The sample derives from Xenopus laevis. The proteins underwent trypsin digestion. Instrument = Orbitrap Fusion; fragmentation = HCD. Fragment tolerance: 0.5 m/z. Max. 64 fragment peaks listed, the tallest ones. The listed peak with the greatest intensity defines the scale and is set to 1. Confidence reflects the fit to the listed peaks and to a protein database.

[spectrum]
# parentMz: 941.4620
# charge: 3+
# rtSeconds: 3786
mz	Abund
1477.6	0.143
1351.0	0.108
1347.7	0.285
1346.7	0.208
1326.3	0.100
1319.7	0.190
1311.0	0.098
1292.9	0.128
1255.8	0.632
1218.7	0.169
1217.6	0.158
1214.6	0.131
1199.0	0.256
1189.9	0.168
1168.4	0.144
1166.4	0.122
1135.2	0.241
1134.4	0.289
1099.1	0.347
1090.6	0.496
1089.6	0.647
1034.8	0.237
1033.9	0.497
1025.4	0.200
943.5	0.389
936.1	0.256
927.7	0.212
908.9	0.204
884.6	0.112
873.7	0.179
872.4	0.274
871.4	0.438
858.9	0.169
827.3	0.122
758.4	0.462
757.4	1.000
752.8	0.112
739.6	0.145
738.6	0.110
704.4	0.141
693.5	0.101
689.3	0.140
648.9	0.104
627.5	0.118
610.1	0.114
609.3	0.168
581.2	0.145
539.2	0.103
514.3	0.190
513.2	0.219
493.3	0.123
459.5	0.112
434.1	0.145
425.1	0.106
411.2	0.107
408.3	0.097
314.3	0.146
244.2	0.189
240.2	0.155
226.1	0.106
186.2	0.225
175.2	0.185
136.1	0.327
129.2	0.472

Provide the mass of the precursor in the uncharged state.
Multiplying (m/z − 1.00728) by 3 gives a neutral mass of 2821.364 Da.

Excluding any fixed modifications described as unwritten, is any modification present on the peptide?
Modifications to report: none.

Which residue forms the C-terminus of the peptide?
Arginine, i.e. R.

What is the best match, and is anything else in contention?
GKQNQAEAEEEYVEKFANPFPAAVR [near certain, 99%]

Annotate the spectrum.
[(175.2, "y1"), (513.2, "y5"), (757.4, "y7"), (871.4, "y8"), (1089.6, "y10"), (1217.6, "y11"), (1346.7, "y12"), (1134.4, "y20++"), (186.2, "b2"), (1214.6, "b11"), (411.2, "b4-NH3"), (539.2, "b5-NH3"), (314.3, "b6++ or b3"), (609.3, "y11++ or b6-H2O"), (689.3, "b12++ or b18+++"), (858.9, "b15-NH3++ or b15-H2O++"), (1033.9, "y18++ or b18++"), (136.1, "immonium Y"), (758.4, "y7 iso1"), (872.4, "y8 iso1"), (1090.6, "y10 iso1")]

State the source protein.
Propionyl-CoA carboxylase beta chain, mitochondrial (pccb.L, Q6P7H8), residues 477 to 501 (shared; other genes: 2).

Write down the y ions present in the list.
y1, y5, y7, y8, y10, y11, y12 and y20.

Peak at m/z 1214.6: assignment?
m/z 1214.6 represents b11, namely the first 11 residues (GKQNQAEAEEE), charge 1+.

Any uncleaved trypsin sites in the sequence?
Yes; the enzyme missed 2, after K2 and K15.